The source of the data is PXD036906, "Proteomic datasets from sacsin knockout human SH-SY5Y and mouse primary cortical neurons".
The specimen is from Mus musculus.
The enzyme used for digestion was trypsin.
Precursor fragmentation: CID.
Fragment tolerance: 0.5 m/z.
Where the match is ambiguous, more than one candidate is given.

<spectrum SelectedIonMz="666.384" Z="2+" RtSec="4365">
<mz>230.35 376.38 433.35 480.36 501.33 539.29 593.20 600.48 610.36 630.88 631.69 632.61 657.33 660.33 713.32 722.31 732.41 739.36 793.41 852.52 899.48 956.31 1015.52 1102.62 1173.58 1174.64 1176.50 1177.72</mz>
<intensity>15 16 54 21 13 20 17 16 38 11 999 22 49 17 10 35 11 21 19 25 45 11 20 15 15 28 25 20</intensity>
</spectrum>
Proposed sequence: (+229.16)-SYLEAYK(+229.16) [90%]
PTMs: a TMT 6/10/11-plex tag on the N-terminus and a TMT 6/10/11-plex tag on K7
Formula: C57[13C]8H100N10[15N]2O17
Theoretical neutral mass: 1330.7538 Da
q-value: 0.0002
Source protein: Ethanolamine kinase 1 (Etnk1, Q9D4V0)
Location: 283-289
Species: Mus musculus
Peak identities:
480.36	b(2)
539.29	y(2)
610.36	y(3)
657.33	precursor-H2O 2+
739.36	y(4)
793.41	b(5)
852.52	y(5)